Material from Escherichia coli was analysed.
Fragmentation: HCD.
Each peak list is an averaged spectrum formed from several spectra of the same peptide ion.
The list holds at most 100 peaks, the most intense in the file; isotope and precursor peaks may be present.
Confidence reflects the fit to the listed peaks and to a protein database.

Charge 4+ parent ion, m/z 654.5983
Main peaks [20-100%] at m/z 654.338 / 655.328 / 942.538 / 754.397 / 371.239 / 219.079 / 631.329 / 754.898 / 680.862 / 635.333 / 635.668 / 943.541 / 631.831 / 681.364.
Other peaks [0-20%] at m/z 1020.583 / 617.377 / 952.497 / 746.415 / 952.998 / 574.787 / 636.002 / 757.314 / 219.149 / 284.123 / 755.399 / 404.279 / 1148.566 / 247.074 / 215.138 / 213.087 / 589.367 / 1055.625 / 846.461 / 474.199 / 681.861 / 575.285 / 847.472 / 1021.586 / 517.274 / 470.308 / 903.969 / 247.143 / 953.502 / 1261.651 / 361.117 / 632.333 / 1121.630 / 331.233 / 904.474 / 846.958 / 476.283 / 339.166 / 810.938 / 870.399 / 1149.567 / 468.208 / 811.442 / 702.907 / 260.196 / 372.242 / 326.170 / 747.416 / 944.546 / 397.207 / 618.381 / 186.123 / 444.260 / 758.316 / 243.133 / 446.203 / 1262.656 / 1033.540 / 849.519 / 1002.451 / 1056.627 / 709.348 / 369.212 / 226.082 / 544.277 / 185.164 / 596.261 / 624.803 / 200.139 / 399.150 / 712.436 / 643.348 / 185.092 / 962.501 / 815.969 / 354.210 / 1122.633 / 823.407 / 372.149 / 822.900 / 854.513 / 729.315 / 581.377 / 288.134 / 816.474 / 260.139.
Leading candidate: ELNEQLEENLGYKLPVEFVPVR
Conf.: 90%
Monoisotopic mass: 2614.3643 Da; Matched intensity: 21%; Backbone bonds with an ion: 8 of 21; Protein match: Phosphoenolpyruvate carboxylase (ppc, P00864); Taxon: Escherichia coli
Annotated peaks: 371.239 y3, 186.123 y3++, 470.308 y4, 617.377 y5, 746.415 y6, 942.538 y8, 1055.625 y9, 815.969 y14++, 243.133 b2, 354.210 y3-NH3, 339.166 b3-H2O, 468.208 b4-H2O, 596.261 b5-H2O, 709.348 b6-H2O, 215.138 a2, 326.170 internal PVE, 372.149 internal NEQ, 372.242 y3 iso1, 618.381 y5 iso1, 747.416 y6 iso1, 816.474 y14++ iso1, 943.541 y8 iso1, 944.546 y8 iso2, 1056.627 y9 iso1